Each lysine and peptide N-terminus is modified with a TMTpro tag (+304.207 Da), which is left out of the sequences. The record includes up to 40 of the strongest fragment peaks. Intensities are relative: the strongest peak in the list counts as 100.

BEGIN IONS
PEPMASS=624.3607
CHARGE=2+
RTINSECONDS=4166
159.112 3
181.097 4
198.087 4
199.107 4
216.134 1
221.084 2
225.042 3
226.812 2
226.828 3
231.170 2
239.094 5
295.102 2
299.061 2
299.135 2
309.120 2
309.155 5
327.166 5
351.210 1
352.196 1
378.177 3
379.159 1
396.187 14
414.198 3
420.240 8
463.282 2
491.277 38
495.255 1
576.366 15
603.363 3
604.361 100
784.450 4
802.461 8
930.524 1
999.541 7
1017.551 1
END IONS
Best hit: DAIPTQSVL, 99%
PTMs: only the fixed ones | Molecular formula: C49[13C]7H95N11[15N]2O18 | Error: -2.0 ppm | Share of listed intensity explained: 79% | Precursor neutral mass: 1246.707 Da | Specificity: one end was not made by the enzyme
Labelled peaks: 604.361 -> b3 | 491.277 -> b2 | 576.366 -> a3 | 420.240 -> b1 | 802.461 -> b5 | 999.541 -> b7-H2O | 309.155 -> internal PTQ-H2O | 327.166 -> internal PTQ | 784.450 -> b5-H2O | 199.107 -> internal PT | 181.097 -> internal PT-H2O | 414.198 -> internal PTQS | 463.282 -> a2 | 231.170 -> y2 | 930.524 -> b6 | 1017.551 -> b7

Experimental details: Protease: trypsin. Data acquired on Orbitrap Fusion Lumos.